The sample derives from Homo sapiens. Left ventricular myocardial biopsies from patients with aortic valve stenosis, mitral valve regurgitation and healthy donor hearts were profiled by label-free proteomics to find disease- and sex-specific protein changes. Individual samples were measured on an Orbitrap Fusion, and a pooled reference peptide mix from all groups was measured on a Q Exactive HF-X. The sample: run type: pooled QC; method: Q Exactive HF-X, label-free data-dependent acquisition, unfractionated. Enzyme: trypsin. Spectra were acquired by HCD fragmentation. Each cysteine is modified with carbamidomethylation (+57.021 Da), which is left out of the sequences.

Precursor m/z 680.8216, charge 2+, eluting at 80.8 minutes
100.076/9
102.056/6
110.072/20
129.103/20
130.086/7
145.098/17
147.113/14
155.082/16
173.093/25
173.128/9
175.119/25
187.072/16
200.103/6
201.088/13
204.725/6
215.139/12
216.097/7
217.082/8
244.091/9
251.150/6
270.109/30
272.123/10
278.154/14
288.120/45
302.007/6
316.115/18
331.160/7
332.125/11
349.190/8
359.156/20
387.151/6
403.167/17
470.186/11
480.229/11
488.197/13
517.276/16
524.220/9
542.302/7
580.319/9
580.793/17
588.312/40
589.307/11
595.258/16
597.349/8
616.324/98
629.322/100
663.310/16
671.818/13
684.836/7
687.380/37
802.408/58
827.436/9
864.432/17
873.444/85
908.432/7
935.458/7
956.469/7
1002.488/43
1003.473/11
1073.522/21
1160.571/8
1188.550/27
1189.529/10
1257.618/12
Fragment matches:
175.119	y1 +R
517.276	y4 +S[Formyl]LN
588.312	y5 +A
687.380	y6 +V
802.408	y7 +D
873.444	y8 +A
1002.488	y9 +E
1073.522	y10 +A
1188.550	y11 +D
173.093	b2 +AT
288.120	b3 +D
359.156	b4 +A
488.197	b5 +E
155.082	b2-H2O
270.109	b3-H2O
470.186	b5-H2O
145.098	a2
331.160	a4
671.818	precursor-H2O^2
187.072	int(DA)
201.088	int(AE)
217.082	int(TD)
272.123	int(AEA)
316.115	int(DAE)
387.151	int(DAEA)
102.056	immonium E
Proposed sequence: ATDAEADVAS[Formyl]LNR
Match confidence: 85%
Runners-up: none close
Modified residues: formylation on S10
Chemical formula: C54H89N17O24
Mass error: +1.5 ppm
Cleavages seen: 9 of 12
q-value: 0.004
Precursor neutral mass: 1359.629 Da
Stretches of unproven order: A1-T2, S10-N12